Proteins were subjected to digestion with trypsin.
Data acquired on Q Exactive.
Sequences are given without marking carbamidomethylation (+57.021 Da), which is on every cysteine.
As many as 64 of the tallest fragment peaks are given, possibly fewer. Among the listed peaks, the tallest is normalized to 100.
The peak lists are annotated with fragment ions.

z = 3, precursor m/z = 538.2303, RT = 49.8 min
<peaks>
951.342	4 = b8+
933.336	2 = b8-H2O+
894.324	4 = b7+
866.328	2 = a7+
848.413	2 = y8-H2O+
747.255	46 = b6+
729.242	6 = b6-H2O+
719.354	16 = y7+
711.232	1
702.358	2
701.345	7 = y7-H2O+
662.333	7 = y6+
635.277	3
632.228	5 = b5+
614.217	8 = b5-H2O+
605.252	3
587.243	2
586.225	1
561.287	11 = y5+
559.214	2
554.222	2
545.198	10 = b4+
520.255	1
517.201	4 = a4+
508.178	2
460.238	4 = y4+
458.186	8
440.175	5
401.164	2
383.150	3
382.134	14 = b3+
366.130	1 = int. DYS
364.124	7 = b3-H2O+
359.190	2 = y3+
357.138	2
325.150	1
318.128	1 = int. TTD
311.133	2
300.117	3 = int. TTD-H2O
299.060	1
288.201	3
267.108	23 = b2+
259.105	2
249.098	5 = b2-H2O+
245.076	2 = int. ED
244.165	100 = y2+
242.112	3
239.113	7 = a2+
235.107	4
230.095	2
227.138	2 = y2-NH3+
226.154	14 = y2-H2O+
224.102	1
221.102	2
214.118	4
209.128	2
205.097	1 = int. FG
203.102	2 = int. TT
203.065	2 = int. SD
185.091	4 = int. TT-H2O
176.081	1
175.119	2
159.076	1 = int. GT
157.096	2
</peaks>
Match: HEDYSDFGTTTDPK
Conf.: almost certain
PTMs: none | Chemical formula: C69H97N17O28 | Monoisotopic mass: 1611.6689 Da | Share of listed intensity explained: 82% | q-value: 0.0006 | Measured neutral mass: 1611.669 Da